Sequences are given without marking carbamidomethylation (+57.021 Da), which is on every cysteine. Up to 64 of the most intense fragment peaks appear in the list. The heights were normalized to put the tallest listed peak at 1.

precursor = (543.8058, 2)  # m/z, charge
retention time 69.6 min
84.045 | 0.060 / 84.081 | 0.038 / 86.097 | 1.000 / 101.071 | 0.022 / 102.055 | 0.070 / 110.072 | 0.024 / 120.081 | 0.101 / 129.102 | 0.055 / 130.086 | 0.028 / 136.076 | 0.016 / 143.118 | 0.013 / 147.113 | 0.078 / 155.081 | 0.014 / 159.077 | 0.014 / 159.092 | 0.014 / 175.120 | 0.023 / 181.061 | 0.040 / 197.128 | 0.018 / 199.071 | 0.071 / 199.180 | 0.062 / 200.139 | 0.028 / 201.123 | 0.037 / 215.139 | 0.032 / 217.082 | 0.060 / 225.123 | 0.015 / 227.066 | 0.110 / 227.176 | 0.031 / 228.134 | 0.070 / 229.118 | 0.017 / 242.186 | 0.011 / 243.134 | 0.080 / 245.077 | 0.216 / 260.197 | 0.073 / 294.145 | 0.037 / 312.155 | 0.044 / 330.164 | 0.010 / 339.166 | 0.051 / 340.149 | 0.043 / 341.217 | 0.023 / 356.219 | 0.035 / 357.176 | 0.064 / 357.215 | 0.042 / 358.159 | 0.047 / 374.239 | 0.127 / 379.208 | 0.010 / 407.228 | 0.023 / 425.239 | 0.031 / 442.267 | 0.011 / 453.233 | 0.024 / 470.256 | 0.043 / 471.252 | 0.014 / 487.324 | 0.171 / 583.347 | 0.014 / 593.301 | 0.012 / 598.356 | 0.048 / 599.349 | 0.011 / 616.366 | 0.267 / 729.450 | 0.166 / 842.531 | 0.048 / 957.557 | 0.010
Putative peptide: EDLLEINLK (99%)
Precursor mass error: +0.2 ppm
Explained intensity: 84%
Cleavages seen: 8 of 8
Source protein: Malate dehydrogenase (mdh, Q6ZZC6)
Residues: 95-103
Taxon: Myxococcus xanthus
Measured neutral mass: 1085.597 Da
Stretches of unproven order: none
Fragment ions: 84.045 imm. E-18, 84.081 imm. K-17, 86.097 imm. L/I, 102.055 a1, 129.102 y1-18, 130.086 y1-17, 147.113 y1, 199.180 internal-LL-28, 200.139 internal-IN-28, 201.123 internal-DL-28, 215.139 internal-LE-28, 217.082 a2, 225.123 internal-LE-18, 227.066 b2-18, 227.176 internal-LL, 228.134 internal-IN, 229.118 internal-DL, 242.186 y2-18, 243.134 internal-LE, 245.077 b2, 260.197 y2, 330.164 a3, 339.166 internal-EIN-18, 340.149 b3-18, 341.217 internal-INL, 356.219 internal-LLE, 357.176 internal-EIN, 357.215 y3-17, 358.159 b3, 374.239 y3, 453.233 b4-18, 487.324 y4, 598.356 y5-18, 616.366 y5, 729.450 y6, 842.531 y7, 957.557 y8

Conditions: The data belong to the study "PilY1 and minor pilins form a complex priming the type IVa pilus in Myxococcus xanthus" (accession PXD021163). The sample analysed here came from Myxococcus xanthus DK 1622. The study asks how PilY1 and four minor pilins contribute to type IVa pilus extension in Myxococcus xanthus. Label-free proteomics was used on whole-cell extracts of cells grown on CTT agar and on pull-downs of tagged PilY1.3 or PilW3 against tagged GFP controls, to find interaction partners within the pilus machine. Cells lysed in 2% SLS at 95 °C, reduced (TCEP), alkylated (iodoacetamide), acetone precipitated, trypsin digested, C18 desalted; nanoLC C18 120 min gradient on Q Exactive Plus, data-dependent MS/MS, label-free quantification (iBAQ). Experimental condition: strain: DK1622 derivative. Digestion: trypsin.